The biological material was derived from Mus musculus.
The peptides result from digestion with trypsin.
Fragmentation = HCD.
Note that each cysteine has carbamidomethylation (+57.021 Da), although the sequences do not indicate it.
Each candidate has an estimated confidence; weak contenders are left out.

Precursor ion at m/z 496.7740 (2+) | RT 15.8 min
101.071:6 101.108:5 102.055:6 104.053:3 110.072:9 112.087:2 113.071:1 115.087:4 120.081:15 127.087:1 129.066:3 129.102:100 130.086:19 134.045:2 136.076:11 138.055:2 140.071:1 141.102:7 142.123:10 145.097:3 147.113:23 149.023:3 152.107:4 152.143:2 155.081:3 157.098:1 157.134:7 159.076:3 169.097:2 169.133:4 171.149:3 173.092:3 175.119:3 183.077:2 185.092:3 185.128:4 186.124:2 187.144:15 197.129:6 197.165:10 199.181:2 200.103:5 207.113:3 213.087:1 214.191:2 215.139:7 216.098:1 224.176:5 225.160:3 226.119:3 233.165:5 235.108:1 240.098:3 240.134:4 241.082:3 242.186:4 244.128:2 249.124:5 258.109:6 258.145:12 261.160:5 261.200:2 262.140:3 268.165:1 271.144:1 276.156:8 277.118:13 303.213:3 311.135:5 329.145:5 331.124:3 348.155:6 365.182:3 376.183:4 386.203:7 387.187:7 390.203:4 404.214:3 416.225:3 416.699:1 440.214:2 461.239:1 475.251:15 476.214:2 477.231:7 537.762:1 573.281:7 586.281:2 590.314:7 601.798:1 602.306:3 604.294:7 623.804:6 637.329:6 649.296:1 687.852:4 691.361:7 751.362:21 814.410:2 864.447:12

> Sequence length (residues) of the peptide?
8 residues.

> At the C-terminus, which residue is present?
Lysine, i.e. K.

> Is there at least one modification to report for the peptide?
No.

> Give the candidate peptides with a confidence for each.
KLFEAQEK 0.99

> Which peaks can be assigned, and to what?
ion	m/z
imm(Q)	101.071
a1	101.108
imm(E)	102.055
imm(F)	120.081
y1-H2O	129.102
y1-NH3	130.086
y1	147.113
a2	214.191
b2-H2O	224.176
b2-NH3	225.160
b2	242.186
y2-H2O	258.145
y2	276.156
internal-EAQ-H2O	311.135
internal-EAQ	329.145
internal-FEA	348.155
y6^2	376.183
y3-H2O	386.203
y3-NH3	387.187
internal-LFE	390.203
y3	404.214
internal-LFEA	461.239
y4	475.251
internal-FEAQ	476.214
y5-H2O	586.281
y5	604.294
y6	751.362
y7	864.447

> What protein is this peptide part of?
Cysteine--tRNA ligase, cytoplasmic (Cars1, Q9ER72), residues 809 to 816.

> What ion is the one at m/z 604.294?
The peak at m/z 604.294 comes from y5, that is, the last 5 residues (EAQEK), charge 1+.

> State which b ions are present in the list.
b2.

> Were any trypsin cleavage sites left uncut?
1 skipped, after K1.